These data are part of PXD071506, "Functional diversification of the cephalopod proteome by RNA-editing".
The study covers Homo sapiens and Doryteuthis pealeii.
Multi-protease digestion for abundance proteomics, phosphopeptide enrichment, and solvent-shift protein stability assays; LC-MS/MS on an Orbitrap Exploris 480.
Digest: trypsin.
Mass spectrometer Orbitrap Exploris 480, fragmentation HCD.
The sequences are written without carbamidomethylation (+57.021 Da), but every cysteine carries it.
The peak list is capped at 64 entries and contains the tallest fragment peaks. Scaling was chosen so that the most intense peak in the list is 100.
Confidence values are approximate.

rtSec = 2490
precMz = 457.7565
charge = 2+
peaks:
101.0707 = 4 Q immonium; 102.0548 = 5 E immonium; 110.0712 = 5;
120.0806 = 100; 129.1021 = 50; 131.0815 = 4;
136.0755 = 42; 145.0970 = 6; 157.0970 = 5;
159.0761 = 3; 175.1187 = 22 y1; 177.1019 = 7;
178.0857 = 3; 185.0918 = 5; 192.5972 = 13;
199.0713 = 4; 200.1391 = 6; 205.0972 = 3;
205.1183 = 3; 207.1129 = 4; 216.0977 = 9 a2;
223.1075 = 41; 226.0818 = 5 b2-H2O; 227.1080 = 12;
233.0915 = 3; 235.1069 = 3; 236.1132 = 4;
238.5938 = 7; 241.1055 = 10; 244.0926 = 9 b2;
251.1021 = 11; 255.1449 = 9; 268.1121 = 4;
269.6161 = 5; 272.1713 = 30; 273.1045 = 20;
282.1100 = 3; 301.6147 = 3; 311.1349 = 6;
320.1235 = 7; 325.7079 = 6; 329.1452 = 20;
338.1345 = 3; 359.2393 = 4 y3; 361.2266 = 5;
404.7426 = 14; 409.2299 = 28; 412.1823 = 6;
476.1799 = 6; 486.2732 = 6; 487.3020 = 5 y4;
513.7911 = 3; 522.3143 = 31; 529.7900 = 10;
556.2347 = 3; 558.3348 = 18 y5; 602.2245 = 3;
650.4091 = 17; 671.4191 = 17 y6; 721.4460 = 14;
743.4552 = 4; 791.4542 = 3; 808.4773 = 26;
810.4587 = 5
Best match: NELAQAIR (90%)
Share of listed intensity explained: 13%; Bonds covered: 5 of 7; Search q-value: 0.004; Precursor neutral mass: 913.498 Da